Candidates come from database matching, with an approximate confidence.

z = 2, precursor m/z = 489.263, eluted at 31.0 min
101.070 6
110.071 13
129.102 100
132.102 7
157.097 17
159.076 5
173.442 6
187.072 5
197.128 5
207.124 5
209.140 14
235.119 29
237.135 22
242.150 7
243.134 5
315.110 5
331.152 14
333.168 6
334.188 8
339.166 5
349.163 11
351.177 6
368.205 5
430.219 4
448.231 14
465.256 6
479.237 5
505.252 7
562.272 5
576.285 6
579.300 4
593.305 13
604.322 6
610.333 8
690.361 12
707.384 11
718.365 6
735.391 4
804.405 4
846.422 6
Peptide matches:
* HVPGGGNVQI, probability 98%
Chemical formula: C42H68N14O13; Cleavages seen: 6 of 9; Protein match: Microtubule-associated protein 4 (MAP4, P27816); Residues: 1016-1025; Neutral mass: 976.511 Da
Assignments:
- immonium Q, 101.070
- immonium H, 110.071
- y(1), 132.102
- a(2), 209.140
- b(2), 237.135
- y(2)-H2O, 242.150
- y(2)-NH3, 243.134
- b(3), 334.188
- b(5)-H2O, 430.219
- b(5), 448.231
- b(6), 505.252
- b(8), 718.365
- b(9), 846.422

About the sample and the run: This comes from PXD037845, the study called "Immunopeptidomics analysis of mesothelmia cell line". The sample derives from Homo sapiens. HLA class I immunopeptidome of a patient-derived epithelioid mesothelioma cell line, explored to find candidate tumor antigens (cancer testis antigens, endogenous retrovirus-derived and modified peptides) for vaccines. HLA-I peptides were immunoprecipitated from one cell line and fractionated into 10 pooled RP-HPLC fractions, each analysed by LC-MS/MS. The workflow contained no protease digestion step. Spectra were acquired on Orbitrap Fusion.